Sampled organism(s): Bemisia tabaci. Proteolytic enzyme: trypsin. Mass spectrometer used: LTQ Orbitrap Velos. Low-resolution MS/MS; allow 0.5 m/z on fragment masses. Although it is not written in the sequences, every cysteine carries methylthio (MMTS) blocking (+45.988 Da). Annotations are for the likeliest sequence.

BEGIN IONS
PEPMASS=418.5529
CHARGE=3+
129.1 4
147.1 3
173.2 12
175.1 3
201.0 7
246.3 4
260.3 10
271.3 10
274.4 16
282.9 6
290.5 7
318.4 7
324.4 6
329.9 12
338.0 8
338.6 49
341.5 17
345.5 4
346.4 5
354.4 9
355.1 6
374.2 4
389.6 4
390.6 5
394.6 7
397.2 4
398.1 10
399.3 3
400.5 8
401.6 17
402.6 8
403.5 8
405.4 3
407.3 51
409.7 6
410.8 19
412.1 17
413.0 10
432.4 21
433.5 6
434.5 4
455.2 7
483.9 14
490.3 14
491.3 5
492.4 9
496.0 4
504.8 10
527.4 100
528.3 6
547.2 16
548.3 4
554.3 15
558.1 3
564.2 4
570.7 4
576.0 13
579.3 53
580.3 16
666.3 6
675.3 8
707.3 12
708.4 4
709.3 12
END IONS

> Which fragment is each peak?
y1-H2O = 129.1, y1 = 147.1, b4++ = 274.4, b5++ = 338.6, y5++ = 354.4, b6++ = 412.1, y7++ = 492.4, b7++ = 504.8, b4 = 547.2, b4 isotope = 548.3, b8++ = 554.3, y4 = 579.3, y4 isotope = 580.3, b5 = 675.3, y5 = 707.3, y5 isotope = 708.4

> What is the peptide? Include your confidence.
{"NRFEQFWVK": 0.99}

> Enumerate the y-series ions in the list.
y1, y4, y5 and y7.

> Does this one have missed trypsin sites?
Yes, 1: after R2.

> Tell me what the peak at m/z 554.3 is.
Ion: b8++. m/z: 554.3. Corresponds to the first 8 residues (NRFEQFWV), charge 2+.